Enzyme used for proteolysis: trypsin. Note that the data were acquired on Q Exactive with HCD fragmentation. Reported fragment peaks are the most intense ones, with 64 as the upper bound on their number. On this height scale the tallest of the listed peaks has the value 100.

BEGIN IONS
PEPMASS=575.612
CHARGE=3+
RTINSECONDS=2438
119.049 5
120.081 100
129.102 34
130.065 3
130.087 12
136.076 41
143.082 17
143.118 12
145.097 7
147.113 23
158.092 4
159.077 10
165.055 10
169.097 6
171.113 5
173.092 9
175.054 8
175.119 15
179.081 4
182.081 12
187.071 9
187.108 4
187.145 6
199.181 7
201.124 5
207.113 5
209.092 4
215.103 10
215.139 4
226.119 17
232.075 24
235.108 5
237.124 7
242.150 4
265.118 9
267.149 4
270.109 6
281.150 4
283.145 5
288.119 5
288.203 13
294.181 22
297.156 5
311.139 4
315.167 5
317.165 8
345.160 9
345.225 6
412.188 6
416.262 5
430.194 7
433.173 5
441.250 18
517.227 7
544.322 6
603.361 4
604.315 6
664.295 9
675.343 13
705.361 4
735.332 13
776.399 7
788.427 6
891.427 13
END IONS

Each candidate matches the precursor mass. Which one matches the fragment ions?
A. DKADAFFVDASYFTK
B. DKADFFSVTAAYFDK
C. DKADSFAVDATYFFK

Final answer: C, DKADSFAVDATYFFK. The matched b and y ions number 3 for A, 3 for B and 12 for C.

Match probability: 99%
Peak annotations: imm. F (120.081); y1-H2O (129.102); y1-NH3 (130.087); imm. Y (136.076); internal AV-CO (143.118); internal AT-CO (145.097); y1 (147.113); internal AD-CO (159.077); internal AV (171.113); internal AT (173.092); internal AD (187.071); internal VD-CO (187.108); internal SF-CO (207.113); internal VD (215.103); b2-H2O (226.119); internal SF (235.108); internal TY-CO (237.124); internal TY (265.118); internal DAT-H2O (270.109); internal YF-CO (283.145); internal DAT (288.119); y2 (294.181); b3-H2O (297.156); internal YF (311.139); b3 (315.167); b4-H2O (412.188); b4 (430.194); y3 (441.250); b5 (517.227); y4 (604.315); b6 (664.295); y5 (705.361); b7 (735.332); y6 (776.399); y7 (891.427)